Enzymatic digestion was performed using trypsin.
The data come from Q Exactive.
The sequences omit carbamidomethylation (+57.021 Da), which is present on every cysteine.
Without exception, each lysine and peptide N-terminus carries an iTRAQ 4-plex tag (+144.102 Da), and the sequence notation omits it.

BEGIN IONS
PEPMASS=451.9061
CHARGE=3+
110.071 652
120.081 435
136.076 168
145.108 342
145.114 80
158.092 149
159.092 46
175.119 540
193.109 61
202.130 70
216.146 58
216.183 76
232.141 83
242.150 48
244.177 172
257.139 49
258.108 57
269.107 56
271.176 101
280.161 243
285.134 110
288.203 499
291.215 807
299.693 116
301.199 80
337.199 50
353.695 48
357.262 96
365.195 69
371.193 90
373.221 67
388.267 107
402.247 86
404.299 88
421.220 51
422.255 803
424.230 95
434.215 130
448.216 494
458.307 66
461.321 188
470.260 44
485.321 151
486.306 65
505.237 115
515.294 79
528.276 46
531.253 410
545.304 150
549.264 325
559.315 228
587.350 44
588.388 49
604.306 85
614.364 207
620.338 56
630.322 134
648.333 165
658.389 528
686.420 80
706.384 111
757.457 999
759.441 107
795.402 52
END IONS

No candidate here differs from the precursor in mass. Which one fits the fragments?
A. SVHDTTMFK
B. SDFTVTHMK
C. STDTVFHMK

The answer is C. The number of matched b and y ions is 2 for A, 7 for B and 11 for C.

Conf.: high
Marked peaks: 291.22: y1; 422.26: y2; 559.32: y3; 280.16: y3++; 706.38: y4; 353.70: y4++; 232.14: b1; 448.22: b3; 549.26: b4; 648.33: b5; 795.40: b6; 531.25: b4-H2O; 630.32: b5-H2O; 620.34: a5; 257.14: int FH-CO; 269.11: int HM; 285.13: int FH; 110.07: imm H; 120.08: imm F; 145.11: intact tag